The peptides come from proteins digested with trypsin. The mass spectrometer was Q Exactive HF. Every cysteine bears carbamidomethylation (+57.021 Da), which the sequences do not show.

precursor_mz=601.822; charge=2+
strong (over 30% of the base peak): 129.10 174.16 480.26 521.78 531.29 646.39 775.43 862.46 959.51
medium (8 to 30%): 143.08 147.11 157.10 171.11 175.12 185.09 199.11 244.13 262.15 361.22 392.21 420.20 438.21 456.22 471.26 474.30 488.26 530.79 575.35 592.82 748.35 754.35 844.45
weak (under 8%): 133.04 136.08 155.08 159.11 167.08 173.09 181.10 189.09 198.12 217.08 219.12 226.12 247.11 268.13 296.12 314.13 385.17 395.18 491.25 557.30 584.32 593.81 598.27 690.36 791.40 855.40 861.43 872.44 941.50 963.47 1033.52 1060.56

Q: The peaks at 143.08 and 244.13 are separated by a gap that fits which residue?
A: The match is threonine (T): gap 101.05, residue mass 101.05.

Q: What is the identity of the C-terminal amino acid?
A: R = arginine.

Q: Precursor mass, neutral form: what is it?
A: 1201.629 Da, the result of (m/z minus 1.00728) times 2.

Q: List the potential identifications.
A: AATPSEATLVSR - secure, 99%

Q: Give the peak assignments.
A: b2 = 143.08 | AT-H2O internal = 155.08 | PS-CO internal = 157.10 | PS-H2O internal = 167.08 | TP-CO internal = 171.11 | AT internal = 173.09 | y1 = 175.12 | TP-H2O internal = 181.10 | PS internal = 185.09 | SE-CO internal = 189.09 | TP internal = 199.11 | SE internal = 217.08 | b3-H2O = 226.12 | b3 = 244.13 | y2 = 262.15 | PSE-H2O internal = 296.12 | PSE internal = 314.13 | y3 = 361.22 | PSEA internal = 385.17 | y9-H2O++ = 471.26 | y4 = 474.30 | y9++ = 480.26 | y10-H2O++ = 521.78 | y10++ = 530.79 | y11-H2O++ = 557.30 | y5 = 575.35 | p-H2O++ = 592.82 | y6 = 646.39 | y7 = 775.43 | y8-H2O = 844.45 | y8 = 862.46 | y9 = 959.51 | y10 = 1060.56

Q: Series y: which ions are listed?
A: y1, y2, y3, y4, y5, y6, y7, y8, y9 and y10.

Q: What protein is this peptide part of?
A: L,D-transpeptidase family protein (JH395_10525, A0A151G4D3, Lactiplantibacillus plantarum), residues 123 to 134 (other genes whose proteins hold it: 1).